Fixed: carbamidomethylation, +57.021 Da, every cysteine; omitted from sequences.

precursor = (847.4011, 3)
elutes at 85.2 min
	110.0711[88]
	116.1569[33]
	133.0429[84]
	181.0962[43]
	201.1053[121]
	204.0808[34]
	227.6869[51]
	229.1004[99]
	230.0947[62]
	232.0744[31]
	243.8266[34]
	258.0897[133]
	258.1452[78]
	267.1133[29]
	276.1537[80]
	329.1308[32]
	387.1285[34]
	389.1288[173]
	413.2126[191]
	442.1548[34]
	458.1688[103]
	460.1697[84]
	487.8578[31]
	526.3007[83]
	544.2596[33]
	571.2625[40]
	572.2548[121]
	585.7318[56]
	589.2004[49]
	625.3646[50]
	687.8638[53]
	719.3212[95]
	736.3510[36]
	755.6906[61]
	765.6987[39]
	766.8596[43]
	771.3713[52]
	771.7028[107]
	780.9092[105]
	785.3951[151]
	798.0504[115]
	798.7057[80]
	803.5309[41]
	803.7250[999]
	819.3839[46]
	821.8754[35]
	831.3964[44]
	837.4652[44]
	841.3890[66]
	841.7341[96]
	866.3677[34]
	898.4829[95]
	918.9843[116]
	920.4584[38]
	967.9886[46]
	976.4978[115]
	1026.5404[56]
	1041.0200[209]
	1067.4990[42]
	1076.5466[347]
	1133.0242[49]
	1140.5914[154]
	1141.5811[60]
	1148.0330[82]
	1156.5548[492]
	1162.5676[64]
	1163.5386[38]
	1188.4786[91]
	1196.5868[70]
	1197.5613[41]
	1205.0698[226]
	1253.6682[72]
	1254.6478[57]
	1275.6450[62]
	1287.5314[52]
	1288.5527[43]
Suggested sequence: unknown
Neutral mass: 2539.181 Da

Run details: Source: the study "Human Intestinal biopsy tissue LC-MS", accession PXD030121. Material from Homo sapiens was analysed. The sample: material: colon biopsy tissue; clinical group: severe ulcerative colitis; treatment: none (no infliximab history). The digesting enzyme was trypsin. Instrument: Orbitrap Exploris 480, HCD.